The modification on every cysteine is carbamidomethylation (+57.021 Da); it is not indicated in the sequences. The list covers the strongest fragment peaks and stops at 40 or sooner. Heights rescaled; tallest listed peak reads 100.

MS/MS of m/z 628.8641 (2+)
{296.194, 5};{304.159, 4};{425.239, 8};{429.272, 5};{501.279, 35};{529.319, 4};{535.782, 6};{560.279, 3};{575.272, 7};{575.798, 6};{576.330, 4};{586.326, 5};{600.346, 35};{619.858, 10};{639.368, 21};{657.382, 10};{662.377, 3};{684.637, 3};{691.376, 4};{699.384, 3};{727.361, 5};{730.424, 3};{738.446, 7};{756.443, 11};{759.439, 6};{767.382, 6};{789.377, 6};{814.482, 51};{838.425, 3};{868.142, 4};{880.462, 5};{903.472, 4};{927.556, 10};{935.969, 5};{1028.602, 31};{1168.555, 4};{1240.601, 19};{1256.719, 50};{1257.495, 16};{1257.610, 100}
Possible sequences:
1. EVTIK(hib)VPAGTR [90%]
Modifications: hydroxyisobutyrylation on K5
Monoisotopic mass: 1255.7136 Da
Precursor mass error: +0.0 ppm
Share of listed intensity explained: 54%
Bond coverage: 5 of 10
Organism: Mus musculus
Measured neutral mass: 1255.714 Da
Order not fixed by the main ion series: E1-V2, P7-R11
Assignments: 425.239: b_4-H2O | 429.272: internal TIK(hib) | 501.279: y_5 | 600.346: y_6 | 619.858: precursor-H2O++ | 639.368: b_5-H2O | 657.382: b_5 | 738.446: b_6-H2O | 756.443: b_6 | 814.482: y_7 | 927.556: y_8 | 1028.602: y_9 | 1256.719: precursor

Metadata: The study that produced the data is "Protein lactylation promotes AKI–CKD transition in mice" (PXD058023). Sample from Mus musculus. Sample conditions: material: kidney. The peptides come from proteins digested with trypsin. Instrument: timsTOF Pro. Where isotope peaks gave a fragment's charge, it was converted to its singly charged m/z.